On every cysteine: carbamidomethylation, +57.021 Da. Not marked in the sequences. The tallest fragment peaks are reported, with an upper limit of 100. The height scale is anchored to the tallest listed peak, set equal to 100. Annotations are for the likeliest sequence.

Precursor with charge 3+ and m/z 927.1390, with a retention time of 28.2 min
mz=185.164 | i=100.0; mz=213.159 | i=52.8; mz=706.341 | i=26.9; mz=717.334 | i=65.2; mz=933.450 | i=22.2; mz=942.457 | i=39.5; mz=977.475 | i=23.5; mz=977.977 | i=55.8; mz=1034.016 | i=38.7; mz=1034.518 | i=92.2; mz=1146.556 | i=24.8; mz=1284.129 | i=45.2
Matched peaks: a2 at 185.16, y19 2+ 13C at 1034.52, y6 at 717.33, b2 at 213.16, y24 2+ at 1284.13, y19 2+ at 1034.02, y12 2+ at 706.34, y10 at 1146.56, y18 2+ at 977.48, y17-NH3 2+ at 933.45
Sequence: LVSEGNILAAAELSHQTNTLPEVCGR
Estimated confidence: possible, 60%

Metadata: Conditions of this sample: material: biological traces on historical clothing; extract: SDS-PAGE single band, trypsin digest. enzyme=trypsin. Spectra from Orbitrap Astral.